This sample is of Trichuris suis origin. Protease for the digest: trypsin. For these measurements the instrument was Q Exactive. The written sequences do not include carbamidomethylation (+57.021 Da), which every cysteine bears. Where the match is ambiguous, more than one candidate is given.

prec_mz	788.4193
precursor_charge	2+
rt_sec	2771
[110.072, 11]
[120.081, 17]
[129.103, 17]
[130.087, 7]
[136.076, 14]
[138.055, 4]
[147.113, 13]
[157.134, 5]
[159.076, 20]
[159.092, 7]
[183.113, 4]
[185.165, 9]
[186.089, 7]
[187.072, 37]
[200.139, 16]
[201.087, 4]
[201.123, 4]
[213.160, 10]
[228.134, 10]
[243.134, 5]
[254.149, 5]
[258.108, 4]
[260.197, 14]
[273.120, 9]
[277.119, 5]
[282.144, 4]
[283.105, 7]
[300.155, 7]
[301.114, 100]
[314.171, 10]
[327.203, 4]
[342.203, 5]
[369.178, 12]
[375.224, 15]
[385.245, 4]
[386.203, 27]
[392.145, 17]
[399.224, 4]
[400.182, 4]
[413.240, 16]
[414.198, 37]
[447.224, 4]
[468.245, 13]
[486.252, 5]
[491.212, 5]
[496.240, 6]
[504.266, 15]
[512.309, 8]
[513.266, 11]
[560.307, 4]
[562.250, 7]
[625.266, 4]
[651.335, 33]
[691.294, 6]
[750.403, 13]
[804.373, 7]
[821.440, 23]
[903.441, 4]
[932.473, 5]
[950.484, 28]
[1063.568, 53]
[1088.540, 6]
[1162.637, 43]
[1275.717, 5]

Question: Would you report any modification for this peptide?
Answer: No, there is none to report.

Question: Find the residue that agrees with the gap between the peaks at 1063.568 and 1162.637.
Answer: The observed gap, 99.069, agrees with the residue mass of valine (V), 99.068.

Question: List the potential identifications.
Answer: DANIVIEAVFEDLK
Chance of being right: 99%

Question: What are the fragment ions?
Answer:
  120.081 imm. F
  129.103 y1-H2O
  130.087 y1-NH3
  147.113 y1
  159.076 a2
  185.165 int IV-CO
  186.089 int AN
  187.072 b2
  200.139 int NI-CO
  201.087 int EA
  213.160 int IV
  228.134 int NI
  243.134 int IE
  260.197 y2
  273.120 a3
  277.119 int FE
  282.144 int EAV-H2O
  283.105 b3-H2O
  300.155 int EAV
  301.114 b3
  314.171 int IEA
  327.203 int NIV
  342.203 int VIE
  375.224 y3
  386.203 a4
  392.145 int FED
  413.240 int VIEA
  414.198 b4
  447.224 int EAVF
  486.252 y4-H2O
  491.212 int VFED
  496.240 b5-NH3
  504.266 y4
  513.266 b5
  651.335 y5
  750.403 y6
  821.440 y7
  932.473 y8-H2O
  950.484 y8
  1063.568 y9
  1162.637 y10
  1275.717 y11